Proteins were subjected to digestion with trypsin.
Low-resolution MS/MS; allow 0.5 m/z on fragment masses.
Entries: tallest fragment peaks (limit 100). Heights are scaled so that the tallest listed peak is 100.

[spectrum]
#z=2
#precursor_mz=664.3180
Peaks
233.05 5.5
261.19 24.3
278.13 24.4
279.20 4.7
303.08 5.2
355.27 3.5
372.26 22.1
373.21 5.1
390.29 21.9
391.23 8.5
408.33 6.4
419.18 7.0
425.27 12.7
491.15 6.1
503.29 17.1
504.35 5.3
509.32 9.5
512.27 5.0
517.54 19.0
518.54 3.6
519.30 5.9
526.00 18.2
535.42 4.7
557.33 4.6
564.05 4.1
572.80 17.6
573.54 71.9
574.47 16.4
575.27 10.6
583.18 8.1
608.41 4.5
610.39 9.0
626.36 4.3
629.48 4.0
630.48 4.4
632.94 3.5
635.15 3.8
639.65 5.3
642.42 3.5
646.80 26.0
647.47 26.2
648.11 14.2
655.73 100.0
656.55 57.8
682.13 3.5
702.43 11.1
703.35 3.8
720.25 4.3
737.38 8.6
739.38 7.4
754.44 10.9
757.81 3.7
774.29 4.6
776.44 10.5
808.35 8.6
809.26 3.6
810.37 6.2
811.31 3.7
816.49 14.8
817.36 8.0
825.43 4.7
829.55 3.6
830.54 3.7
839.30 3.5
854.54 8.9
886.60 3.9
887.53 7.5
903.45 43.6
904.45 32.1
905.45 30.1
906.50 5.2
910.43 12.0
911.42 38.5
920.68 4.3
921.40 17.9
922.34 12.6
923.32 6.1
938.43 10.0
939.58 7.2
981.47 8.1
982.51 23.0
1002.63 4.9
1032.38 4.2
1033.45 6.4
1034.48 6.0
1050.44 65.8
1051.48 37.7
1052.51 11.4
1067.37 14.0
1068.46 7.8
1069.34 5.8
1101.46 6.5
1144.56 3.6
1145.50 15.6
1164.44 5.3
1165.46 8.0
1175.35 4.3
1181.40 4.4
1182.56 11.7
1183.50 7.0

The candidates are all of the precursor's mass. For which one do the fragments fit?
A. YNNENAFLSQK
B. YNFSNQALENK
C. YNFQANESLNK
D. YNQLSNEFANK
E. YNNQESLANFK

YNFSNQALENK, candidate B.

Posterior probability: 99%
Explained peaks:
y2	261.19
y3	390.29
y4	503.29
y6	702.43
y7	816.49
y8	903.45
y9	1050.44
y9(2+)	526.00
b2	278.13
b3	425.27
b4	512.27
b5	626.36
b6	754.44
b7	825.43
b8	938.43
b9	1067.37
y3-H2O	372.26
y5-NH3	557.33
b6-NH3	737.38
b7-NH3	808.35
b8-NH3	921.40
a8	910.43
precursor-H2O(2+)	655.73
y4 M+1	504.35
y6 M+1	703.35
b7-NH3 M+1	809.26
y7 M+1	817.36
y8 M+1	904.45
b8-NH3 M+1	922.34
b8 M+1	939.58
y9 M+1	1051.48
b9 M+1	1068.46